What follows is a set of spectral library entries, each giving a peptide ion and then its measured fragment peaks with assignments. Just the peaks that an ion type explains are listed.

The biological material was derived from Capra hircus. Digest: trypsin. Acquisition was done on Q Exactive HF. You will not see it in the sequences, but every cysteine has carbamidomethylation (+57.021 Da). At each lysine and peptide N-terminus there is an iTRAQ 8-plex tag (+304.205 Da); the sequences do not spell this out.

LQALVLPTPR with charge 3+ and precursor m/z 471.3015
- 101.071, 42 = imm. Q
- 112.087, 8 = imm. R-NH3
- 175.119, 15 = y1+
- 185.129, 9 = internal AL
- 235.640, 12 = y4++
- 255.145, 44 = y2-NH3+
- 272.172, 31 = y2+
- 305.210, 25 = whole tag
- 373.219, 11 = y3+
- 418.292, 73 = b1+
- 452.261, 21 = y4-H2O+
- 453.252, 17 = y4-NH3+
- 546.352, 70 = b2+
- 566.330, 7 = y5-NH3+
- 583.357, 32 = y5+
- 589.395, 17 = a3+
- 600.362, 7 = b3-NH3+
- 617.388, 100 = b3+
- 682.424, 29 = y6+
- 702.478, 10 = a4+
- 730.470, 36 = b4+
- 795.516, 12 = y7+
- 829.538, 9 = b5+
ID confidence: 99%

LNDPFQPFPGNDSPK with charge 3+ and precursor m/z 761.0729
- 101.071, 16 = imm. Q
- 127.087, 5 = internal PG-CO
- 155.081, 8 = internal PG
- 217.134, 37 = internal PF-CO
- 245.130, 8 = internal PF
- 269.125, 9 = internal PGN
- 274.687, 6 = y2++
- 276.135, 6 = internal FQ
- 305.210, 15 = whole tag
- 373.187, 7 = internal PFQ
- 384.151, 11 = internal PGND
- 418.295, 26 = b1+
- 451.312, 20 = y1+
- 471.180, 5 = internal PGNDS
- 509.776, 10 = y7++
- 532.335, 21 = b2+
- 548.369, 42 = y2+
- 630.329, 9 = b3-NH3+
- 635.403, 18 = y3+
- 647.364, 100 = b3+
- 744.412, 12 = b4+
- 750.420, 6 = y4+
- 863.492, 13 = a5+
- 891.486, 20 = b5+
- 921.491, 7 = y6+
- 1001.541, 5 = b6-H2O+
- 1002.525, 5 = b6-NH3+
- 1018.547, 22 = y7+
- 1019.544, 23 = b6+
ID confidence: 99%

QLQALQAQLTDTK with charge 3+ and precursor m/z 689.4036
- 101.071, 44 = imm. Q
- 157.134, 6 = internal AL-CO
- 172.108, 5 = internal QA-CO
- 185.129, 7 = internal AL
- 200.103, 21 = internal QA
- 214.154, 5 = internal LQ-CO
- 217.083, 5 = internal TD
- 242.150, 22 = internal LQ
- 305.208, 11 = whole tag
- 313.187, 14 = internal LQA
- 328.162, 6 = internal QAQ
- 405.272, 5 = a1+
- 433.267, 67 = b1+
- 451.314, 25 = y1+
- 518.357, 6 = a2+
- 546.352, 35 = b2+
- 552.362, 37 = y2+
- 646.417, 6 = a3+
- 649.379, 4 = y3-H2O+
- 667.389, 20 = y3+
- 674.410, 61 = b3+
- 717.454, 10 = a4+
- 728.421, 4 = b4-NH3+
- 745.447, 100 = b4+
- 750.425, 5 = y4-H2O+
- 768.436, 34 = y4+
- 830.532, 6 = a5+
- 858.531, 41 = b5+
- 881.520, 14 = y5+
- 986.590, 21 = b6+
- 1057.625, 11 = b7+
- 1080.613, 4 = y7+
- 1185.691, 5 = b8+
ID confidence: 99%

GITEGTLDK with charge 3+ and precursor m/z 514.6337
- 102.055, 33 = imm. E
- 131.082, 8 = internal GT-CO
- 141.066, 5 = internal GT-H2O
- 159.077, 7 = internal GT
- 203.103, 7 = internal TE-CO
- 213.088, 5 = internal TE-H2O
- 231.097, 11 = internal TE
- 305.209, 12 = whole tag
- 362.230, 100 = b1+
- 447.319, 32 = a2+
- 451.314, 58 = y1+
- 475.314, 65 = b2+
- 558.351, 36 = b3-H2O+
- 566.341, 69 = y2+
- 576.362, 28 = b3+
- 677.410, 6 = a4+
- 679.426, 13 = y3+
- 687.395, 5 = b4-H2O+
- 705.407, 20 = b4+
- 762.425, 24 = b5+
- 835.482, 5 = a6+
- 845.461, 21 = b6-H2O+
- 863.466, 9 = b6+
ID confidence: 99%

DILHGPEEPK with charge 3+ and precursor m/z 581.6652
- 102.056, 3 = imm. E
- 110.071, 100 = imm. H
- 127.086, 10 = internal GP-CO
- 155.081, 14 = internal GP
- 167.092, 5 = internal HG-CO
- 195.088, 9 = internal HG
- 259.092, 3 = internal EE
- 274.687, 6 = y2++
- 284.123, 10 = internal GPE
- 305.208, 8 = whole tag
- 392.233, 7 = b4++
- 420.236, 75 = b1+
- 420.747, 8 = b5++
- 451.314, 16 = y1+
- 505.326, 10 = a2+
- 533.320, 50 = b2+
- 533.794, 3 = b7++
- 548.367, 39 = y2+
- 618.408, 10 = a3+
- 646.404, 47 = b3+
- 659.397, 5 = y3-H2O+
- 677.406, 3 = y3+
- 755.467, 4 = a4+
- 783.461, 5 = b4+
- 840.486, 5 = b5+
- 903.496, 3 = y5+
- 960.524, 5 = y6+
ID confidence: 99%